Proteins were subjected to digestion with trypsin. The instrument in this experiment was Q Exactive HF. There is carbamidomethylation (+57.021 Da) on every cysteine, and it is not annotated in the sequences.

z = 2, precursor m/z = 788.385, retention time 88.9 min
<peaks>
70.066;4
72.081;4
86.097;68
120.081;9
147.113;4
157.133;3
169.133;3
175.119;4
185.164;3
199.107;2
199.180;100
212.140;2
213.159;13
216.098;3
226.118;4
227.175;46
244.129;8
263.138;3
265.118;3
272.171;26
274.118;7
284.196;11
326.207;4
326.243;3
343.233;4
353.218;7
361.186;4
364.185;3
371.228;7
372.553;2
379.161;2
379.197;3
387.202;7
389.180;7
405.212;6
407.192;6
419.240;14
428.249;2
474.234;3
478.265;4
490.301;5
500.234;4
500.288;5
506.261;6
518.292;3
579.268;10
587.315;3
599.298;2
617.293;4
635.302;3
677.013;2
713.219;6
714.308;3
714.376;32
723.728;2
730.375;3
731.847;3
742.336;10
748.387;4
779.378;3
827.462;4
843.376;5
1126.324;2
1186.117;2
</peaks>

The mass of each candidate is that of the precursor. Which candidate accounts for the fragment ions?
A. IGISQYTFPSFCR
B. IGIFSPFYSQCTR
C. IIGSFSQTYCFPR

Answer: C
Matching the b and y ions to the spectrum gives 5 for A, 4 for B and 11 for C.

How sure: almost certain, 99%
Interpreted peaks:
mz,ion
175.119,y1 +R
272.171,y2 +P
419.240,y3 +F
579.268,y4 +C
742.336,y5 +Y
843.376,y6 +T
731.847,y12^2
227.175,b2 +II
284.196,b3 +G
371.228,b4 +S
518.292,b5 +F
353.218,b4-18
500.288,b5-18
587.315,b6-18
199.180,a2
343.233,a4
490.301,a5
779.378,precursor-18^2
216.098,internal SQ
265.118,internal TY
379.161,internal GSFS
405.212,internal IGSF
70.066,P immonium
86.097,L/I immonium
120.081,F immonium